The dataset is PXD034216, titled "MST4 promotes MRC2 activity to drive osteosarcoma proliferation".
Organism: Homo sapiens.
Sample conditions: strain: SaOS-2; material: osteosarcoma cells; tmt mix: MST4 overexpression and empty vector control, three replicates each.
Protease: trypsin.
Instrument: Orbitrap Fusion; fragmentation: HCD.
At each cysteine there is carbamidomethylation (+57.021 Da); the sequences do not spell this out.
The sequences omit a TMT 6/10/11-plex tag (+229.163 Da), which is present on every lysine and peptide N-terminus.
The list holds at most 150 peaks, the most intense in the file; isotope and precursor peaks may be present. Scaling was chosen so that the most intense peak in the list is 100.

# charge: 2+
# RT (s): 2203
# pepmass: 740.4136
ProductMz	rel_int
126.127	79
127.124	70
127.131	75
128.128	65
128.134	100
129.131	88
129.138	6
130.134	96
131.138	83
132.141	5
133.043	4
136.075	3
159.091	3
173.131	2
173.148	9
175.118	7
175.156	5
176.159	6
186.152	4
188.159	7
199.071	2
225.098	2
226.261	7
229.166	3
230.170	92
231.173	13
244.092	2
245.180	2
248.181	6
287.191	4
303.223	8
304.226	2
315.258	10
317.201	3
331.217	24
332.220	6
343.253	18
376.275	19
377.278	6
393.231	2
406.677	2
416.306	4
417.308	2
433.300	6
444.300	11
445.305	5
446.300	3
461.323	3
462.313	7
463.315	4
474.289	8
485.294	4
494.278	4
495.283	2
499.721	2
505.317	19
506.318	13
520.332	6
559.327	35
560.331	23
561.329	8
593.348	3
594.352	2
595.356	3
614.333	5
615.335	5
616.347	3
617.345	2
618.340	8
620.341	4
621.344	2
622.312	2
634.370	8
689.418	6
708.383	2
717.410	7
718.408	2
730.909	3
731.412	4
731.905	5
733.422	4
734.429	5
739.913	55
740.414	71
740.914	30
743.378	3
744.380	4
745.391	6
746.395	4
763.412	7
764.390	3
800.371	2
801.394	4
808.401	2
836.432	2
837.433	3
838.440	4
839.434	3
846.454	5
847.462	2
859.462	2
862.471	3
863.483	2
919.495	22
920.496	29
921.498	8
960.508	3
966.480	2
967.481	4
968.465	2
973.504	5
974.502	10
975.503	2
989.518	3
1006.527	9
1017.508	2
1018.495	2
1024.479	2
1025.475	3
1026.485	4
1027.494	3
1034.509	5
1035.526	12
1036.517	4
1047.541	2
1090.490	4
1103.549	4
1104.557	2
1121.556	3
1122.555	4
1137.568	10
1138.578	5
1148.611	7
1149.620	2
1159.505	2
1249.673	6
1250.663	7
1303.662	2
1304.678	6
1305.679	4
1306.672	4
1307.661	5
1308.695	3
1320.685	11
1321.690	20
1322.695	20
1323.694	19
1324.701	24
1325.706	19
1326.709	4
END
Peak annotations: 128.134: reporter ion | 130.134: reporter ion | 230.170: cleaved tag | 129.131: reporter ion | 131.138: reporter ion | 126.127: reporter ion | 127.131: reporter ion | 740.414: prec 2+ | 127.124: reporter ion | 128.128: reporter ion | 740.914: prec 2+ isotope | 919.495: y7 | 376.275: y1 | 343.253: b1 | 231.173: cleaved tag isotope | 1137.568: y9 | 315.258: a1 | 1006.527: y8 | 618.340: b4 | 634.370: y4 | 474.289: b2 | 717.410: b5 | 763.412: y5 | 377.278: y1 isotope | 520.332: y3 | 745.391: y5-H2O | 129.138: reporter ion | 689.418: a5 | 433.300: y2 | 132.141: reporter ion isotope | 1138.578: y9 isotope | 846.454: b6 | 731.905: prec-NH3 2+ | 731.412: prec-H2O 2+ | 746.395: y5-H2O isotope | 960.508: b7 | 862.471: y6 | 989.518: y8-NH3 | 616.347: y4-H2O | 446.300: a2 | 1047.541: b8 | 718.408: b5 isotope | 847.462: b6 isotope
Best hit: LMSGVENSGK (confidence 99%)
Chemical formula: C57[13C]8H112N14[15N]2O20S
Source protein: Activating signal cointegrator 1 (TRIP4, Q15650)
Position in protein: 230-239
Order not fixed by the main ion series: none